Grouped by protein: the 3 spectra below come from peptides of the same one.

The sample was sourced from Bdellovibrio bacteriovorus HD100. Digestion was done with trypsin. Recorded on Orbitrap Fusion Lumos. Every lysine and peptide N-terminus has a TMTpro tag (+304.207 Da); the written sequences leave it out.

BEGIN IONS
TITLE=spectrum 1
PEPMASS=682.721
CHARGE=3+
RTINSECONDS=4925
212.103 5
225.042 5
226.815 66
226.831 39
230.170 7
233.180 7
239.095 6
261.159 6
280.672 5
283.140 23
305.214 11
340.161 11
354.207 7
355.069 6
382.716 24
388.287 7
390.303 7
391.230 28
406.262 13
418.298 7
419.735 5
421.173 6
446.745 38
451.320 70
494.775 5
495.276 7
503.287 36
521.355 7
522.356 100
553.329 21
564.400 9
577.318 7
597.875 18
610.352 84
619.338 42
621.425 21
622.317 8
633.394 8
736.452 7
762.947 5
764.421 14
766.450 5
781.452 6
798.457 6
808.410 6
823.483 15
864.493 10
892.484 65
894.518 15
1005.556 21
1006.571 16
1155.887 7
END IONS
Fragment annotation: y1 = 451.320; y2 = 522.356; y3 = 621.425; y4 = 736.452; y5 = 823.483; y6 = 894.518; b1 = 406.262; b2 = 553.329; b3 = 610.352; b5 = 764.421; b6 = 892.484; a6 = 864.493; internal-GPG = 212.103; internal-LF = 261.159; internal-PGQ = 283.140; internal-GPGQ = 340.161; internal-FASD = 421.173; tag ion = 305.214
Peptide: TFGPGQLFASDVAK
How sure: 99%

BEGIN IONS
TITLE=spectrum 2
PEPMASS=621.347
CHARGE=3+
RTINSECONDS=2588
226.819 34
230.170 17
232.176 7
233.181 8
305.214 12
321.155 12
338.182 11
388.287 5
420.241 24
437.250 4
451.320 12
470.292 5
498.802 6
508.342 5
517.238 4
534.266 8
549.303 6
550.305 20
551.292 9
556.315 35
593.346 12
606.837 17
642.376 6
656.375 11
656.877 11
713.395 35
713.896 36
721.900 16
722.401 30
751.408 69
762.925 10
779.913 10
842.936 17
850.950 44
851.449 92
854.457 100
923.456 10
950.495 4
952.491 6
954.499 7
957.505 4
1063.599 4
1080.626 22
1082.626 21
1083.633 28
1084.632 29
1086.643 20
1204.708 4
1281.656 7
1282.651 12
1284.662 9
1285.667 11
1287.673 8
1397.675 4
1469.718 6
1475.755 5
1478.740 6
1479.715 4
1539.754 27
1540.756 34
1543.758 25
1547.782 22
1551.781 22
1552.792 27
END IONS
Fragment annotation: y2 = 338.182; y3 = 437.250; y4 = 551.292; y6 = 751.408; y8 = 923.456; y10²⁺ = 721.900; b1 = 420.241; b3²⁺ = 470.292; b4²⁺ = 498.802; b5²⁺ = 556.315; b6²⁺ = 606.837; b7²⁺ = 656.375; b8²⁺ = 713.395; b9²⁺ = 762.925; y2-NH3 = 321.155; y4-NH3 = 534.266; tag ion = 305.214; b7²⁺+i = 656.877; b8²⁺+i = 713.896
Peptide: DSKGDTVNVYR
How sure: 99%

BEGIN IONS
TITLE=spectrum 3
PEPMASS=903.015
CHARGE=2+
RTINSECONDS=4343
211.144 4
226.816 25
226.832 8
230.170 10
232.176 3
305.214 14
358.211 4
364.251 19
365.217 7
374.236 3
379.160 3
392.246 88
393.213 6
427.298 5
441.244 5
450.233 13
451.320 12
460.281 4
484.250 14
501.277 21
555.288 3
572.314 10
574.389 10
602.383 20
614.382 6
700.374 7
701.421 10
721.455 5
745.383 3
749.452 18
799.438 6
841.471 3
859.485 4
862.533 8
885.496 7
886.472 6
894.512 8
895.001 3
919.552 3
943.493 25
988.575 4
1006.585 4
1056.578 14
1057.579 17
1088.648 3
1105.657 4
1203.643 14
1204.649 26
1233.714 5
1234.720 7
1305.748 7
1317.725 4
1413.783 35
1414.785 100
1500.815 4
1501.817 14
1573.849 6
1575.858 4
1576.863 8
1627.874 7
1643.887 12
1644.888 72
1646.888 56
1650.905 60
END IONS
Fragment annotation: y5 = 501.277; y6 = 572.314; y7 = 700.374; y8 = 799.438; y9 = 886.472; y10 = 943.493; y11 = 1056.578; y12 = 1203.643; y14 = 1413.783; b1 = 392.246; b3 = 602.383; b4 = 749.452; b5 = 862.533; b6 = 919.552; b7 = 1006.585; b8 = 1105.657; b9 = 1233.714; y5-NH3 = 484.250; y6-NH3 = 555.288; b7-H2O = 988.575; a1 = 364.251; a3 = 574.389; a4 = 721.455; internal-PIF = 358.211; tag ion = 305.214; y11+i = 1057.579; b9+i = 1234.720
Peptide: SPIFLGSVQAPGATR
How sure: 99%

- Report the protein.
  Prepilin-type N-terminal cleavage/methylation domain-containing protein (Bd2724, Q6MJP6).

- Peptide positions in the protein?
  SPIFLGSVQAPGATR (201-215), DSKGDTVNVYR (272-282), TFGPGQLFASDVAK (289-302).

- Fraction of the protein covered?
  12% coverage, from 40 of 325 residues.